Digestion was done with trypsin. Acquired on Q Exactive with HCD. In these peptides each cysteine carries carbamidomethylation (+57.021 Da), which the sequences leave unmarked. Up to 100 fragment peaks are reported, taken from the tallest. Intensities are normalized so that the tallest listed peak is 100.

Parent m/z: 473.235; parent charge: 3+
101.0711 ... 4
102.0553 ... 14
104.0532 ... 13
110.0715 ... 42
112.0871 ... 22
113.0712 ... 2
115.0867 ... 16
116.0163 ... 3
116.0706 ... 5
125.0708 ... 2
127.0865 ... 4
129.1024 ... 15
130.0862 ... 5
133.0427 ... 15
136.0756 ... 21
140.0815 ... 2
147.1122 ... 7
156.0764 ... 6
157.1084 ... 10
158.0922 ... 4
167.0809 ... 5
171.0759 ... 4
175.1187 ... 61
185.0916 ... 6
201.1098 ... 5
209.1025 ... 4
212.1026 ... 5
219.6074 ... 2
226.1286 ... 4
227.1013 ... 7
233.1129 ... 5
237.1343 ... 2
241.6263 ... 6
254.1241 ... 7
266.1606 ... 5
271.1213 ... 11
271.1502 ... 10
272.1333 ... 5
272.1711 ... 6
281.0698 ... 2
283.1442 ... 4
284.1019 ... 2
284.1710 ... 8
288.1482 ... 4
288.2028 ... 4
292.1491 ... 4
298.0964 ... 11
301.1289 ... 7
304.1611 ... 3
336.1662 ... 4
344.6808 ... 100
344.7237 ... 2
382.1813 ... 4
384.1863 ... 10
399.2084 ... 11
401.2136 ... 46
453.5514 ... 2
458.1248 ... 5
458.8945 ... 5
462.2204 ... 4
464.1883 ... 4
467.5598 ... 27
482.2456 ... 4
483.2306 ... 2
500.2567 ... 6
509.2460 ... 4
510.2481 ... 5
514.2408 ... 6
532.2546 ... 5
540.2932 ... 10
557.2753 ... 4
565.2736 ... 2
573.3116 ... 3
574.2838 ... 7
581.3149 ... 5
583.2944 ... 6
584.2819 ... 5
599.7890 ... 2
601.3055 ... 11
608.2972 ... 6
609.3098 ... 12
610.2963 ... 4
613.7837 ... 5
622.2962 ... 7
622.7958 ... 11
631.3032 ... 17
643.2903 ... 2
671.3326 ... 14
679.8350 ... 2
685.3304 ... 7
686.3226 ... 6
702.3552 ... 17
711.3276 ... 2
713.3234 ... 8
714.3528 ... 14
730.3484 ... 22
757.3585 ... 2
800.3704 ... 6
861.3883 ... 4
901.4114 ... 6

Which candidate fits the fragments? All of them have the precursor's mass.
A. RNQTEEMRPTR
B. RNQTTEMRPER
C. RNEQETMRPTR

Best fit: B

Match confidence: 99%
Explained peaks: 101.07 = Imm-Q | 102.06 = Imm-E | 104.05 = Imm-M | 112.09 = Imm-R-17 | 157.11 = y1-18 | 158.09 = y1-17 | 175.12 = y1 | 201.11 = y3(2+) | 227.10 = internal-PE | 241.63 = b4-18(2+) | 254.12 = b2-17 | 271.15 = b2 | 288.15 = internal-MR | 292.15 = b5-18(2+) | 304.16 = y2 | 336.17 = y5-17(2+) | 344.68 = y5(2+) | 382.18 = b3-17 | 384.19 = y3-17 | 399.21 = b3 | 401.21 = y3 | 467.56 = prec-17(3+) | 482.25 = b4-18 | 483.23 = b4-17 | 500.26 = b4 | 509.25 = b8(2+) | 510.25 = y8(2+) | 514.24 = internal-EMRP | 540.29 = y4-17 | 565.27 = y9-18(2+) | 573.31 = a5 | 574.28 = y9(2+) | 583.29 = b5-18 | 584.28 = b5-17 | 601.31 = b5 | 613.78 = b10-17(2+) | 622.30 = b10(2+) | 622.80 = y10-17(2+) | 631.30 = y10(2+) | 671.33 = y5-17 | 702.36 = a6 | 713.32 = b6-17 | 730.35 = b6 | 800.37 = y6-17 | 861.39 = b7 | 901.41 = y7-17